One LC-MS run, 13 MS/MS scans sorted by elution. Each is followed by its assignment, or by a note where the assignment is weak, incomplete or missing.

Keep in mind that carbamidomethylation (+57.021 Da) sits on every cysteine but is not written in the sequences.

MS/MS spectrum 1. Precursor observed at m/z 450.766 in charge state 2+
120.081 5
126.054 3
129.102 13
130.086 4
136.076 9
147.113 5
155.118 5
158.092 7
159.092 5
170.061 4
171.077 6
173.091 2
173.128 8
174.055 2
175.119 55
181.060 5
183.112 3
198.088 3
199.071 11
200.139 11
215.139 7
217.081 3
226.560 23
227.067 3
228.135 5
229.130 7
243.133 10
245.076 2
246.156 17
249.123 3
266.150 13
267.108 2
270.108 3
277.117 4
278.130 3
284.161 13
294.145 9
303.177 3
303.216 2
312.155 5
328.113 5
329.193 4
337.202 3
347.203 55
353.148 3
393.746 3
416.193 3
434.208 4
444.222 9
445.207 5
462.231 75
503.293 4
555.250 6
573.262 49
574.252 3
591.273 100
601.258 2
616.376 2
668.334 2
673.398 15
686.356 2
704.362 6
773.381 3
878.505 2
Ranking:
1. NLGLAEKR (prob. 0.99)
Backbone bonds with an ion: 6 of 7; Source protein: Methyl-accepting chemotaxis protein (Ferpe_0173, H9U9Y1); Organism: Fervidobacterium pennivorans; Measured neutral mass: 899.517 Da; Order taken from the database: A5-E6
Identified fragments:
- y1, 175.119
- y2, 303.216
- y4, 503.293
- y5, 616.376
- y6, 673.398
- y6 2+, 337.202
- y7 2+, 393.746
- b2, 228.135
- y1-NH3, 158.092
- a2, 200.139

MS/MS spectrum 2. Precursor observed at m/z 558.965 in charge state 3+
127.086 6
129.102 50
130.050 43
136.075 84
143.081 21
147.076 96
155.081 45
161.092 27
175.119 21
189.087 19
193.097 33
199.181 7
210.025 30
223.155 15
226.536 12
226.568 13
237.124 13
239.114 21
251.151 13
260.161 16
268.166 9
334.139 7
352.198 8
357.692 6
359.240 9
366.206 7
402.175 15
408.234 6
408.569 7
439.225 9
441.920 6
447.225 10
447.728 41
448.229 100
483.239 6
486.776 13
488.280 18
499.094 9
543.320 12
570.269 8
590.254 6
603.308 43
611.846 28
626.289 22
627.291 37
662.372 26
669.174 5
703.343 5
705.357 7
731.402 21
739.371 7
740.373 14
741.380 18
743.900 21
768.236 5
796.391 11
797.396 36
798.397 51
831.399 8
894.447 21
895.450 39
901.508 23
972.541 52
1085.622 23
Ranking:
1. STYTHIAGIKDEIAR (prob. 0.99)
Backbone bonds with an ion: 12 of 14; Source protein: Uncharacterized protein (Ferpe_0003, H9U9H3); Organism: Fervidobacterium pennivorans; Measured neutral mass: 1673.873 Da; Order taken from the database: S1-T2, I13-A14
Identified fragments:
- y1, 175.119
- y3, 359.240
- y4, 488.280
- y5, 603.308
- y6, 731.402
- y6 2+, 366.206
- y8, 901.508
- y9, 972.541
- y9 2+, 486.776
- y10, 1085.622
- y10 2+, 543.320
- y11 2+, 611.846
- y12 2+, 662.372
- y13 2+, 743.900
- b2, 189.087
- b5, 590.254
- b6, 703.343
- b8, 831.399
- y6-NH3 2+, 357.692
- b3-H2O, 334.139
- a2, 161.092
- internal-THI, 352.198
- internal-YTH, 402.175
- immonium Y, 136.075

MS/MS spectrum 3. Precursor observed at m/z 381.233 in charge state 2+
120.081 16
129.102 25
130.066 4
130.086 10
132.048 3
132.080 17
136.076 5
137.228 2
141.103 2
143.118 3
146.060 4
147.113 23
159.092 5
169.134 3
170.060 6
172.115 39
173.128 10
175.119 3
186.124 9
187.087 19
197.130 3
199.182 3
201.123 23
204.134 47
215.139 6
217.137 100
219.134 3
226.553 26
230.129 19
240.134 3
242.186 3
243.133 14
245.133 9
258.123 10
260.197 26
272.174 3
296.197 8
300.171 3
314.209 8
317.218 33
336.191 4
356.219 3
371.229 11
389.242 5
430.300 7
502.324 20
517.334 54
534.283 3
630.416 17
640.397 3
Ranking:
1. MISLLGK (prob. 0.99)
Backbone bonds with an ion: 6 of 6; Source protein: ADP-heptose:LPS heptosyltransferase (Ferpe_1861, H9UEG8); Organism: Fervidobacterium pennivorans; Measured neutral mass: 760.451 Da; Order taken from the database: none
Identified fragments:
- y1, 147.113
- y2, 204.134
- y3, 317.218
- y4, 430.300
- y5, 517.334
- y6, 630.416
- b2, 245.133
- y1-H2O, 129.102
- y1-NH3, 130.086
- y2-H2O, 186.124
- a2, 217.137
- internal-IS-CO, 173.128
- internal-IS, 201.123
- internal-ISL-H2O, 296.197
- internal-ISL, 314.209
- internal-SLLG, 371.229

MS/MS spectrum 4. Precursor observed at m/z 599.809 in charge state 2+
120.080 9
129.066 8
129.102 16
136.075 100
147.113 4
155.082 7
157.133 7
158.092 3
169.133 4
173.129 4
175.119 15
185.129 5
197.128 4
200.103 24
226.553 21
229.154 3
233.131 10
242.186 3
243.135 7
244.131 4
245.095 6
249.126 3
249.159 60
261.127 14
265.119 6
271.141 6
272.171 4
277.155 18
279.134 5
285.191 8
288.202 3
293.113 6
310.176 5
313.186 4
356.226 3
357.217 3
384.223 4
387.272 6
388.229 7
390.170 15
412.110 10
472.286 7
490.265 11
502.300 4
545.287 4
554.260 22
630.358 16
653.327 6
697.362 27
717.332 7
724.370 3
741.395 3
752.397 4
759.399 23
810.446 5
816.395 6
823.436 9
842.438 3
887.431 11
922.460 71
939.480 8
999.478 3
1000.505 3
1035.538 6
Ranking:
1. YLYEQDVLR (prob. 0.99)
Backbone bonds with an ion: 8 of 8; Source protein: Diguanylate cyclase (GGDEF) domain-containing protein (Ferpe_0784, H9UBK8); Organism: Fervidobacterium pennivorans; Measured neutral mass: 1197.603 Da; Order taken from the database: none
Identified fragments:
- y1, 175.119
- y2, 288.202
- y3, 387.272
- y4, 502.300
- y5, 630.358
- y6, 759.399
- y7, 922.460
- y8, 1035.538
- b2, 277.155
- y1-NH3, 158.092
- y4-NH3 2+, 243.135
- y6-H2O, 741.395
- a2, 249.159
- internal-YE-CO, 265.119
- internal-YE, 293.113
- immonium Y, 136.075

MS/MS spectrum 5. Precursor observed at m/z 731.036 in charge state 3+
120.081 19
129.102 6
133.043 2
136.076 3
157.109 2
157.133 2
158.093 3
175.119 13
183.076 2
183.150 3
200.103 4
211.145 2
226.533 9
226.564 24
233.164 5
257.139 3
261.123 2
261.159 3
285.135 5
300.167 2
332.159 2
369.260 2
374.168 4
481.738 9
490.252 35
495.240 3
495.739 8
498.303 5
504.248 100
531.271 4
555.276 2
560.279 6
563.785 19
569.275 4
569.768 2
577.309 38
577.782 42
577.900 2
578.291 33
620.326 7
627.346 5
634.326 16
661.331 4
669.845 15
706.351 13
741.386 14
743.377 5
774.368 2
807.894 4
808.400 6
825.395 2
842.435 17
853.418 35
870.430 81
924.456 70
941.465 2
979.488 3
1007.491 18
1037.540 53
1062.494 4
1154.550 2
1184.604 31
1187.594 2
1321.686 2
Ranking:
1. RIVEENEHFIAFEPYAAR (prob. 0.99)
Backbone bonds with an ion: 12 of 17; Source protein: Galactose-1-phosphate uridylyltransferase (Ferpe_0462, H9UAQ8); Organism: Fervidobacterium pennivorans; Measured neutral mass: 2190.086 Da; Order taken from the database: R1-V3, P14-A17
Identified fragments:
- y1, 175.119
- y5, 577.309
- y6, 706.351
- y7, 853.418
- y8, 924.456
- y9, 1037.540
- y10, 1184.604
- y11 2+, 661.331
- b3, 369.260
- b4, 498.303
- b5, 627.346
- b6, 741.386
- b7, 870.430
- b8, 1007.491
- b8 2+, 504.248
- b9, 1154.550
- b9 2+, 577.782
- b10 2+, 634.326
- b11 2+, 669.845
- b12 2+, 743.377
- b13 2+, 807.894
- y1-H2O, 157.109
- y1-NH3, 158.093
- y3-NH3, 300.167
- y5-NH3, 560.279
- y13-NH3 2+, 774.368
- b8-H2O 2+, 495.240
- b8-NH3 2+, 495.739
- b9-NH3 2+, 569.275
- a7, 842.435
- a8, 979.488
- internal-FI-CO, 233.164
- internal-HF-CO, 257.139
- internal-PY, 261.123
- internal-FI, 261.159
- internal-HF, 285.135
- internal-PYA, 332.159
- internal-FEP, 374.168
- immonium F, 120.081
- immonium Y, 136.076
- b13 2+ isotope, 808.400

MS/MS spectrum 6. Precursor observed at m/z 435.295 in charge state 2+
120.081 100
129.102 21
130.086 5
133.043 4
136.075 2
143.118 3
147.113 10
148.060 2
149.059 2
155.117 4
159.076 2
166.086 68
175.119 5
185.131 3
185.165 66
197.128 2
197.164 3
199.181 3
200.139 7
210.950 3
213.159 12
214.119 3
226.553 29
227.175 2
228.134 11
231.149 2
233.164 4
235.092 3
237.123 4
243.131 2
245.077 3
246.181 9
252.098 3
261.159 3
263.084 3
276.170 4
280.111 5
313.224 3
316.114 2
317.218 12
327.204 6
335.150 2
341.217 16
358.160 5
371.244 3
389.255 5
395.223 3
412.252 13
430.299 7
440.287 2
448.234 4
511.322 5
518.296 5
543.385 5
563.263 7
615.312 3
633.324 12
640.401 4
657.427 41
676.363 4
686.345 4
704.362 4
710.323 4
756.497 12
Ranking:
1. LVNLLAVK (prob. 0.99)
Backbone bonds with an ion: 7 of 7; Source protein: Cellobiose phosphorylase (Ferpe_0439, H9UAN6); Organism: Fervidobacterium pennivorans; Measured neutral mass: 868.575 Da; Order taken from the database: none
Identified fragments:
- y1, 147.113
- y2, 246.181
- y3, 317.218
- y4, 430.299
- y5, 543.385
- y6, 657.427
- y7, 756.497
- b2, 213.159
- b3, 327.204
- b4, 440.287
- y1-H2O, 129.102
- y1-NH3, 130.086
- y6-NH3, 640.401
- a2, 185.165
- internal-NLL, 341.217
- internal-NLLA, 412.252

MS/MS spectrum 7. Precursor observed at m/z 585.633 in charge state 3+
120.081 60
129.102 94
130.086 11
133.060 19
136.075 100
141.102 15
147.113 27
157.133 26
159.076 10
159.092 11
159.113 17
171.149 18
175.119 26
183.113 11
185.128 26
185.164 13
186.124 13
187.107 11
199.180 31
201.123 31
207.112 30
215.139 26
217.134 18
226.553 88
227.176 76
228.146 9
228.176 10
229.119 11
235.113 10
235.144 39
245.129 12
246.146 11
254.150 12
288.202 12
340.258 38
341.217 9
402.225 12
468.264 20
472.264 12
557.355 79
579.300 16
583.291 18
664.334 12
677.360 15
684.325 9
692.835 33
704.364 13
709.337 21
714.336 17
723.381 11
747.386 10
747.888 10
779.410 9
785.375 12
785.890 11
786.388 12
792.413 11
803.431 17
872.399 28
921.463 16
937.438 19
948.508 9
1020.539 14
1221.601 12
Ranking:
1. LASVYGDKENVWAFR (prob. 0.99)
Backbone bonds with an ion: 7 of 14; Source protein: Flagellar hook protein FlgE (Ferpe_0033, H9U9K2); Organism: Fervidobacterium pennivorans; Measured neutral mass: 1753.877 Da; Order taken from the database: L1-A2, S3-V4, G6-K8, N10-V11, W12-F14
Identified fragments:
- y1, 175.119
- y4, 579.300
- y6, 792.413
- y7, 921.463
- y10, 1221.601
- y11 2+, 692.835
- y13 2+, 785.890
- b2, 185.128
- y11-NH3 2+, 684.325
- b3-H2O, 254.150
- a2, 157.133
- immonium F, 120.081
- immonium Y, 136.075
- immonium W, 159.092
- y13 2+ isotope, 786.388
Probably co-isolated: DNCM(ox)SFLSAMDGVHR, charge 3, m/z 585.91; its peaks: y4 468.264, y5 583.291, y6 714.336, y7 785.375, y8 872.399

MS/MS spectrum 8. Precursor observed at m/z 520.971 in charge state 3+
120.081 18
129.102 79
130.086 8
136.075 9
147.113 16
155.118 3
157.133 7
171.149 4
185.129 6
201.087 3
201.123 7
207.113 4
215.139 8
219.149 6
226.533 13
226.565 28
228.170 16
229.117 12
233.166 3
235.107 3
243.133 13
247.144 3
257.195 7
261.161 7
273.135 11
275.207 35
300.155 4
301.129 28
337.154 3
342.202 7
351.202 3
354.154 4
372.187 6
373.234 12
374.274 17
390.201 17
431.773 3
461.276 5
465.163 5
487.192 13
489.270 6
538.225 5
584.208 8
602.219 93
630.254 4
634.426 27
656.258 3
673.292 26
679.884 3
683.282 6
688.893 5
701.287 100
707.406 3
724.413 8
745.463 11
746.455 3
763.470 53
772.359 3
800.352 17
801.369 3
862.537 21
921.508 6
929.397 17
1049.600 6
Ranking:
1. IAEVVKDVVEKFGK (prob. 0.90)
Backbone bonds with an ion: 7 of 13; Source protein: Ketoreductase domain-containing protein (Ferpe_0221, H9UA29); Organism: Fervidobacterium pennivorans; Measured neutral mass: 1559.891 Da; Order taken from the database: E3-V5, D7-V8, V9-K11, F12-G13
Identified fragments:
- y1, 147.113
- y3, 351.202
- y6, 707.406
- y8, 921.508
- y9, 1049.600
- y12 2+, 688.893
- y13 2+, 724.413
- b2, 185.129
- y1-H2O, 129.102
- y1-NH3, 130.086
- y12-H2O 2+, 679.884
- a2, 157.133
- immonium F, 120.081

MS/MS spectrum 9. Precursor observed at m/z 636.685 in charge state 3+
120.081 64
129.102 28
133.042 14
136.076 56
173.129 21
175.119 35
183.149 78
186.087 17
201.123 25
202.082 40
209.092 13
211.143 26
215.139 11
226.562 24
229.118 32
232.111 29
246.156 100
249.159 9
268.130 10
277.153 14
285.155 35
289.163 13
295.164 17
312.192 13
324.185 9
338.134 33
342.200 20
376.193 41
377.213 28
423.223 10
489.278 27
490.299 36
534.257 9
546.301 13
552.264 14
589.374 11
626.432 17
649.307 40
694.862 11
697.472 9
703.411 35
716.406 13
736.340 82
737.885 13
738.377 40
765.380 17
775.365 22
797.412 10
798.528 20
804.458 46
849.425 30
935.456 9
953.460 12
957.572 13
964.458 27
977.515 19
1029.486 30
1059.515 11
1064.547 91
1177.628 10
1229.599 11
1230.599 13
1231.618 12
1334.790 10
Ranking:
1. CVSNIPYYITAPILKR (prob. 0.90)
Backbone bonds with an ion: 5 of 15; Source protein: Ribosomal RNA small subunit methyltransferase A (rsmA, H9UAU2); Organism: Fervidobacterium pennivorans; Measured neutral mass: 1907.033 Da; Order taken from the database: C1-I5, P6-I9, P12-K15
Identified fragments:
- y1, 175.119
- y5, 626.432
- y6, 697.472
- y7, 798.528
- y11, 1334.790
- a1, 133.042
- a2, 232.111
- immonium Y, 136.076

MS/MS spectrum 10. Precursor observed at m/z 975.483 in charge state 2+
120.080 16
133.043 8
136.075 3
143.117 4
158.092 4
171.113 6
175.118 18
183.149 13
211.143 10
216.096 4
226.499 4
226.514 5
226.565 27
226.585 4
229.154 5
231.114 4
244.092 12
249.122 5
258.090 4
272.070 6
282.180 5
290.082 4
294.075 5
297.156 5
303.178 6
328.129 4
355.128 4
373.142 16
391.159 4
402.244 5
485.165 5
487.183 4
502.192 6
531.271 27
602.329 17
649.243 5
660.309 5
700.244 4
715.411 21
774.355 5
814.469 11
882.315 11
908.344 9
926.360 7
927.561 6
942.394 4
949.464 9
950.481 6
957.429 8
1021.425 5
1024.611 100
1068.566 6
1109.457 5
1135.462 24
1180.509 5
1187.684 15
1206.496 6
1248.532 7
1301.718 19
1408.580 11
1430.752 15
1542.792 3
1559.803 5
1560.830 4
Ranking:
1. EFNEENYPIVIAEVQR (prob. 0.99)
Backbone bonds with an ion: 12 of 15; Source protein: Tetratricopeptide repeat protein (Ferpe_1284, H9UCX1); Organism: Fervidobacterium pennivorans; Measured neutral mass: 1948.951 Da; Order taken from the database: E1-N3, A12-E13
Identified fragments:
- y1, 175.118
- y2, 303.178
- y3, 402.244
- y5, 602.329
- y6, 715.411
- y7, 814.469
- y8, 927.561
- y9, 1024.611
- y10, 1187.684
- y11, 1301.718
- y12, 1430.752
- y13, 1559.803
- b3, 391.159
- b5, 649.243
- b7, 926.360
- y1-NH3, 158.092
- y13-NH3, 1542.792
- b4-H2O, 502.192
- b7-H2O, 908.344
- a2, 249.122
- internal-PI-CO, 183.149
- internal-PI, 211.143
- internal-NE-CO, 216.096
- internal-NE, 244.092
- immonium F, 120.080
- immonium Y, 136.075

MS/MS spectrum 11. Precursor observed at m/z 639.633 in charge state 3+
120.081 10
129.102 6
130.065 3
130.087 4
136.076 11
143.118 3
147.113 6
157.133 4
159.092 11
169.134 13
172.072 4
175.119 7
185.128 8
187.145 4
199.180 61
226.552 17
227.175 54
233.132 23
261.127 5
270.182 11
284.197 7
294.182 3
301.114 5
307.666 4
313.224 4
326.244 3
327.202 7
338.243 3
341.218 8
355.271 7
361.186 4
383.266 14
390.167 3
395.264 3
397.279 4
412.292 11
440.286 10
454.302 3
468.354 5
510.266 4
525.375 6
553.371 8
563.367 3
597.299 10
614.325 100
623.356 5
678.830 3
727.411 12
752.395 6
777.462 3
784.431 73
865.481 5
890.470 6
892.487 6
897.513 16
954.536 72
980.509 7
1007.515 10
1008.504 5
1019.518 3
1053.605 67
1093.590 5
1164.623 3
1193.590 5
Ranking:
1. M(ox)INGEYWDDVDRIFK (prob. 0.90)
Backbone bonds with an ion: 9 of 14; Source protein: D-ornithine 4,5-aminomutase S subunit (Ferpe_1993, H9UEU8); Organism: Fervidobacterium pennivorans; Measured neutral mass: 1915.877 Da; Order taken from the database: M1-I2, N3-E5, V10-D11, R12-I13
Identified fragments:
- y1, 147.113
- y2, 294.182
- y4, 563.367
- y6, 777.462
- y7, 892.487
- y8, 1007.515
- y9, 1193.590
- y9 2+, 597.299
- y10 2+, 678.830
- b2, 261.127
- y1-H2O, 129.102
- y1-NH3, 130.087
- a2, 233.132
- immonium F, 120.081
- immonium Y, 136.076
- immonium W, 159.092
Probably co-isolated: LIVGLGIPGVGER, charge 2, m/z 640.39; its peaks: y1 175.119, b2 227.175, b3 326.244, b4 383.266, b6 553.371, y6 614.325, y7 727.411, y8 784.431, y9 897.513, y10 954.536, y11 1053.605

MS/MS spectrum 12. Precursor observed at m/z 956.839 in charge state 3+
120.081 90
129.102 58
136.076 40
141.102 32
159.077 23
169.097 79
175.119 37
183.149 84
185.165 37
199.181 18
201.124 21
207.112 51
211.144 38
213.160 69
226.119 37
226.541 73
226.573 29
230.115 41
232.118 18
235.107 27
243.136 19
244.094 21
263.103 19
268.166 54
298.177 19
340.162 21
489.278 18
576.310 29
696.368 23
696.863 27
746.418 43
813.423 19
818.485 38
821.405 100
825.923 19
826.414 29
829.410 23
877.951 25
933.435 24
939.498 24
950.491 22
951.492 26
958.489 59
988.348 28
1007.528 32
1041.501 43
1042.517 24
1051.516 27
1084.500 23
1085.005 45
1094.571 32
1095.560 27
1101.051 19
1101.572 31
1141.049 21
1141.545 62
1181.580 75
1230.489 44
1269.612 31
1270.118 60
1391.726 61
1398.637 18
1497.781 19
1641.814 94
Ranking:
1. VLIENVVEAFLPGSESNIKEGEELPR (prob. 0.45)
2. VLIENVVEAFLPGSESNLKEGEELPR (prob. 0.45)
The I/L forms fit the peaks equally well.
Measured neutral mass: 2867.495 Da
Identified fragments, taking the likeliest candidate:
- y1, 175.119
- y7, 829.410
- y15, 1641.814
- y15 2+, 821.405
- y16 2+, 877.951
- y17 2+, 951.492
- y19 2+, 1051.516
- y20 2+, 1101.051
- b2, 213.160
- y8-H2O, 939.498
- y19-H2O 2+, 1042.517
- a2, 185.165
- internal-LPG, 268.166
- immonium F, 120.081

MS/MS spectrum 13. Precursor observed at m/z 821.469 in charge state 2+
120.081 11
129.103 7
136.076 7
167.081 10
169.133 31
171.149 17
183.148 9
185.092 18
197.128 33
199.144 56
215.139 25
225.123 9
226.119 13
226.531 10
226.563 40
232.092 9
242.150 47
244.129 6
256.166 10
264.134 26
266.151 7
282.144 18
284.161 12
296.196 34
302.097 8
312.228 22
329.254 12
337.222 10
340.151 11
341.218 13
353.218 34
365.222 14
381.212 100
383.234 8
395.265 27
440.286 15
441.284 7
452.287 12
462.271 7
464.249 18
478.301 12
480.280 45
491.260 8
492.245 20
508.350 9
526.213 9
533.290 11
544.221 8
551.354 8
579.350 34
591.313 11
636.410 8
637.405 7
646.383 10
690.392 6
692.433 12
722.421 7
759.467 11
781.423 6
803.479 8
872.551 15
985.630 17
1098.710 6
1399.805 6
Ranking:
1. EIDADILIILTGVEK (prob. 0.90)
Backbone bonds with an ion: 7 of 14; Source protein: Carbamate kinase (Ferpe_2062, H9UF15); Organism: Fervidobacterium pennivorans; Measured neutral mass: 1640.923 Da; Order taken from the database: E1-I2, D3-D5, T11-K15
Identified fragments:
- y5, 533.290
- y6, 646.383
- y7, 759.467
- y8, 872.551
- y9, 985.630
- y10, 1098.710
- y13, 1399.805
- b5, 544.221
- y1-H2O, 129.103
- b2-H2O, 225.123
- b3-H2O, 340.151
- b5-H2O, 526.213
- a2, 215.139

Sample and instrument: Sample source (organism): Fervidobacterium pennivorans DSM 9078. The study asks which enzymes the thermophilic anaerobe Fervidobacterium pennivorans DSM 9078 uses to degrade chicken feather keratin. Cells were grown with feather or glucose as the sole carbon source, and both the cellular proteome and the exoproteome were analysed by label-free shotgun proteomics. Recorded for this sample: strain: DSM 9078; genome: CP003260. The enzyme used for digestion was trypsin. Spectrometer: Orbitrap Exploris 480.